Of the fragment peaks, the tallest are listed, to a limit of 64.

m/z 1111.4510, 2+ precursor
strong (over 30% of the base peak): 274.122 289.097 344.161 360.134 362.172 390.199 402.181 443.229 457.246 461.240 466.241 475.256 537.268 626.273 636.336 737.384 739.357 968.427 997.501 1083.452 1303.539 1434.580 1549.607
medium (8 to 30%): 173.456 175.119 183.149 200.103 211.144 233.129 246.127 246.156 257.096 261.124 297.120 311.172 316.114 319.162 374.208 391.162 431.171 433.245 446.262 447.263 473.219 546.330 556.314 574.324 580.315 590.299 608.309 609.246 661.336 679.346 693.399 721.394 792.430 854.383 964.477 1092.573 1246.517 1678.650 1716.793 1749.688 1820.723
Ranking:
1. LC[Carbamidomethyl]QAAEDMGYDNDIC[Carbamidomethyl]GYAR (99%)
Modifications: carbamidomethylation on C2 and carbamidomethylation on C15
Elemental formula: C90H136N26O34S3
Theoretical neutral mass: 2220.8874 Da
Precursor error: +0.0 ppm
Backbone bonds with an ion: 16 of 18
Taxon: Fusobacterium nucleatum
Measured neutral mass: 2220.887 Da
Order not shown by the fragments: L1-C2, G16-Y17
Fragment ions:
175.119,y_1
246.127,a_2
246.156,y_2
274.122,b_2
316.114,int(AED)
360.134,int(C[Carbamidomethyl]QA)
402.181,b_3
431.171,int(C[Carbamidomethyl]QAA)
466.241,y_4
473.219,b_4
609.246,y_5-NH3
626.273,y_5
739.357,y_6
854.383,y_7
968.427,y_8
1083.452,y_9
1246.517,y_10
1303.539,y_11
1434.580,y_12
1549.607,y_13
1678.650,y_14
1749.688,y_15
1820.723,y_16

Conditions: Sample source (organism): Fusobacterium nucleatum subsp. nucleatum ATCC 23726. Digestion was done with trypsin. Instrument and fragmentation method: Orbitrap Fusion, HCD.